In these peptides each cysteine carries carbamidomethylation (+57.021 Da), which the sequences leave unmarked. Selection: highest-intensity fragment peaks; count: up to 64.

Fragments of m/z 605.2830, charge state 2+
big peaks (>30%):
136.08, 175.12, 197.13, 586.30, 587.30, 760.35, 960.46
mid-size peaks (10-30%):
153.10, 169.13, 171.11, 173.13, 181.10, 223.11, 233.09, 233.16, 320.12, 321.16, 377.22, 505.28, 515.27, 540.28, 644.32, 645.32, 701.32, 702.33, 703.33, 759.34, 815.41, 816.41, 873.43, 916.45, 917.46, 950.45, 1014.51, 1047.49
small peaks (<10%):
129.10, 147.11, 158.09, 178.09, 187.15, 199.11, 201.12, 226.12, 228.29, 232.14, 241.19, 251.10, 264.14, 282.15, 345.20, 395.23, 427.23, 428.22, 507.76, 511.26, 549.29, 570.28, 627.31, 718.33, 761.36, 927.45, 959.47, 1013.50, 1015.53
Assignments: {"y1 +R": 175.12, "y2 +G": 232.14, "y4 +PW": 515.27, "y5 +E": 644.32, "y6 +D": 759.34, "y8 +SL": 959.47, "b2 +YS": 251.10, "y1-NH3": 158.09, "b2-H2O": 233.09, "b3-H2O": 320.12, "a2": 223.11, "immonium Y": 136.08}
Candidate peptides:
* YSSLDEPWGR (confidence 0.99)
Mods: none
Matched intensity: 25%
Bond coverage: 6 of 9
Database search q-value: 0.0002
Source protein: Dipeptidyl peptidase 3 (101739960, A0A8R1WH64)
Residues: 681-690
Protein's organism: Bombyx mori
Measured neutral mass: 1208.551 Da

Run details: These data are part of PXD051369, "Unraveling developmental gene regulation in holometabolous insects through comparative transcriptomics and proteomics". The sample was taken from Bombyx mori. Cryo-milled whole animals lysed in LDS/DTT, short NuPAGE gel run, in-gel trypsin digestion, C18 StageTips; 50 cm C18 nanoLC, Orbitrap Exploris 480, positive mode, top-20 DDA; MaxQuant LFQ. Sample details: material: whole animal; time: egg, freshly laid (white); stage: egg. Proteolytic enzyme: trypsin. Instrument and fragmentation method: Orbitrap Exploris 480, HCD.